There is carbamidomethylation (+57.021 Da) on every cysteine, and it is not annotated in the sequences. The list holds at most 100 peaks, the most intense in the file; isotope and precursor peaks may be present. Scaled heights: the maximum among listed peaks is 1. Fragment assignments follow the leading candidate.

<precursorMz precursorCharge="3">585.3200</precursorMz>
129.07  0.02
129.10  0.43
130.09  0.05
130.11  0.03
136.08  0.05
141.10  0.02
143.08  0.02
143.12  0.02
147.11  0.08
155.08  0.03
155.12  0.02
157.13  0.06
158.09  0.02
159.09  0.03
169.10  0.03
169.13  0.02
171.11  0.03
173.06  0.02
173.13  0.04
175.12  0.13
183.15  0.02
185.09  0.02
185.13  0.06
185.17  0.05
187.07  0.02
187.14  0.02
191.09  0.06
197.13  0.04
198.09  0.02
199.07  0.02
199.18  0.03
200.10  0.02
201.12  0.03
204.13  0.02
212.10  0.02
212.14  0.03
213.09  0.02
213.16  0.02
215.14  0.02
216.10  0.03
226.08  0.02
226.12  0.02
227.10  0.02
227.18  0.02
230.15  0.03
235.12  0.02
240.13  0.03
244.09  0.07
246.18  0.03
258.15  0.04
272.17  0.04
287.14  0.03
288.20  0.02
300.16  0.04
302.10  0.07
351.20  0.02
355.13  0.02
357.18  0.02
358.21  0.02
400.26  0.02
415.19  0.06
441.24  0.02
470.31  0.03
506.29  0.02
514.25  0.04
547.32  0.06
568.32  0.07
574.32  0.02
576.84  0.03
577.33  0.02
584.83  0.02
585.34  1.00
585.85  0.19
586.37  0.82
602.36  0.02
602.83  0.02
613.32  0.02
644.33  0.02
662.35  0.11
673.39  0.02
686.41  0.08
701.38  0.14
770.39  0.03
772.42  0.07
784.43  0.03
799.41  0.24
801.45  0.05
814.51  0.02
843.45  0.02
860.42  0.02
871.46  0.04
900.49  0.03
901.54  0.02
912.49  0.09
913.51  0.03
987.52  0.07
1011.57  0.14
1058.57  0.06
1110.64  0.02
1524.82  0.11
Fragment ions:
175.12,y1
547.32,y5
662.35,y6
799.41,y7
912.49,y8
1011.57,y9
506.29,y9++
1110.64,y10
1524.82,y14
230.15,b2
644.33,b6
158.09,y1-NH3
212.14,b2-H2O
300.16,GEL internal
302.10,DGE internal
415.19,DGEL internal
Ranked matches:
1) TKDGELVVLHDTSLAR (99%)
Formula: C75H128N22O26 | Precursor mass error: +0.7 ppm | Share of listed intensity explained: 19% | Cleavages seen: 8 of 15 | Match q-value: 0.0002 | Taxon: Streptomyces rimosus | Observed mass: 1752.938 Da | Residues whose order the peaks leave open: T1-K2, D3-L6, T12-A15

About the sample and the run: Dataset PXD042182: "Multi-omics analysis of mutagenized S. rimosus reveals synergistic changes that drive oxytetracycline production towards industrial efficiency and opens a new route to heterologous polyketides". The biological material was derived from Streptomyces rimosus subsp. rimosus. Experimental condition: material: cells. Digested with trypsin. Source instrument: Q Exactive HF. Fragment peaks have been charge-reduced to 1+ wherever their charge could be determined.